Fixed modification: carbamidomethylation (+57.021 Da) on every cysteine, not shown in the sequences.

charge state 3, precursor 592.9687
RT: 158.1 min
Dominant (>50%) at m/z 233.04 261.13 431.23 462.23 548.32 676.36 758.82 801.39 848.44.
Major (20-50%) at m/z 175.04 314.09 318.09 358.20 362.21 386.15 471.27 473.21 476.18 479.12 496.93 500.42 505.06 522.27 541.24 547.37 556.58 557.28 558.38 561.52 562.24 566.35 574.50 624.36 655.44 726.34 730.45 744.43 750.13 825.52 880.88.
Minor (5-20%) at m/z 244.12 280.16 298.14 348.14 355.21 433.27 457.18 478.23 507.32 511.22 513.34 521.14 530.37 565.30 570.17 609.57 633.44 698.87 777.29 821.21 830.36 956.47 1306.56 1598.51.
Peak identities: y1 175.04; a2 233.04; b2 261.13; y2 318.09; b3 358.20; y3 431.23; b4 471.27; b5 558.38; y4 562.24; y5 676.36; b13^2+ 730.45; y13^2+ 758.82; b7 801.39; y7-18 830.36; y7 848.44; y11 1306.56
Best match: FIPISGWQGDNMIE(me)R
Reliability: 90%
Molecular formula: C80H121N21O23S
Monoisotopic mass: 1775.8665 Da
Error: +10.0 ppm
Explained intensity: 38%
Backbone bonds with an ion: 11 of 14
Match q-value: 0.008

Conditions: Taxon: Leishmania donovani. Digestion enzyme: trypsin. Instrument | LTQ Orbitrap Velos. Fragment masses are of low resolution, good to about 0.5 m/z.